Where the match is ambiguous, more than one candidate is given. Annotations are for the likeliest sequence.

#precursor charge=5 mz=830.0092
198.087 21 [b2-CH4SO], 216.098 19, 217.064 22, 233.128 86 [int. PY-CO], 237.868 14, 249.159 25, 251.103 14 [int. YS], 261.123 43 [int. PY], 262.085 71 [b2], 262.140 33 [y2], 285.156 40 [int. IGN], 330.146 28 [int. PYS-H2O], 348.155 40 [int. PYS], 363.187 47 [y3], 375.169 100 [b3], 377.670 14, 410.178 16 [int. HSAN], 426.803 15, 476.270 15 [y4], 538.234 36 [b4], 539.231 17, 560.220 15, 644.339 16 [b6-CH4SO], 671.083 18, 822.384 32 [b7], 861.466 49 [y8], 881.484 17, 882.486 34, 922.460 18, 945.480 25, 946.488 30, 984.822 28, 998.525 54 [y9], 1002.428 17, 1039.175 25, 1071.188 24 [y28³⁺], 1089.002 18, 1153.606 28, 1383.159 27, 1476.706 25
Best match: M[Oxidation]NIYIGNLPYSVTDEDLRDKFSEFGQVHSANIITDK
Estimated confidence: high, 90%
Chemical formula: C183H281N47O61S
Precursor mass error: +1.1 ppm
Explained intensity: 63%
Backbone bonds with an ion: 10 of 35
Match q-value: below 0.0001
Protein match: RNA-binding protein (CT0132, Q8KG36)
Taxon: Chlorobaculum tepidum
Neutral mass: 4145.010 Da
Residues the ladder does not order: M1-N2, I5-N7, P9-V27, S29-I32, D35-K36

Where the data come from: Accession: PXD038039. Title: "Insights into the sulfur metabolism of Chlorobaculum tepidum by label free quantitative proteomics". The sample was taken from Chlorobaculum tepidum TLS. Experimental condition: material: whole cell lysate; time: 20 hours post incubation. Digestion was done with trypsin. Dissociation method: HCD.